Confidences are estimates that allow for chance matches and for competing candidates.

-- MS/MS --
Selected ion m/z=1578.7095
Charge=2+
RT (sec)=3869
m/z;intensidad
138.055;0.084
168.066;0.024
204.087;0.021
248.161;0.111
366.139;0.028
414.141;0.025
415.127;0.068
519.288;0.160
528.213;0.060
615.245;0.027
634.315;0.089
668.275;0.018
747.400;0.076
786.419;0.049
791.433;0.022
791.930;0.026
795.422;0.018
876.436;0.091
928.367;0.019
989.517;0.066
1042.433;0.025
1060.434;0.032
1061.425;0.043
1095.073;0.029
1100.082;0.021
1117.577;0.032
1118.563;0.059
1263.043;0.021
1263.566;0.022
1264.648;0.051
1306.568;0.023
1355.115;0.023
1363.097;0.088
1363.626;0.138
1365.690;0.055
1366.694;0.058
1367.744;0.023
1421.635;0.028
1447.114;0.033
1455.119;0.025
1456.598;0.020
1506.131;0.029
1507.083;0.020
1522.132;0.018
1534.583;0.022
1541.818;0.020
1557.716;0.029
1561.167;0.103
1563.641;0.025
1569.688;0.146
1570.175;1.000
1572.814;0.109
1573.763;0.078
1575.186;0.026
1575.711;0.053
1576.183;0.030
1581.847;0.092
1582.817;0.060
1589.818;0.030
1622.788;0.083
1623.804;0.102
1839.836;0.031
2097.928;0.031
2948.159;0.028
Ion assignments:
248.161 y2
414.141 b4-H2O
415.127 b4-NH3
519.288 y4
528.213 b5-NH3
615.245 b6-NH3
634.315 y5
747.400 y6
876.436 y7
928.367 b9-NH3
989.517 y8
1042.433 b10-H2O
1060.434 b10
1117.577 y9
1263.043 y21++
1264.648 y10
1306.568 y22++
1363.097 y23++
1365.690 y11
1366.694 y11 M+1
1455.119 b25++
1506.131 y26-NH3++
1534.583 b14
1569.688 p-H2O++
1570.175 p-NH3++
1622.788 y13
1623.804 y13 M+1
Hits:
1. QGMDLSANQDEETDQETFQLEIDRDTK (99%)
Modifications: none; Observed mass: 3155.404 Da; Stretches of unproven order: Q1-D4, A7-D10, E11-D14, Q15-E16, R24-D25, T26-K27

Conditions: Organism(s): Homo sapiens. Recorded for this sample: extract: whole proteome; method: triplex SILAC (light/medium/heavy), basic reversed-phase fractionation, Q Exactive; silac mix: light DMSO, medium lenalidomide 1 uM, heavy lenalidomide 10 uM; fraction: 10. Proteins were subjected to digestion with trypsin. The peptide ions were fragmented by HCD.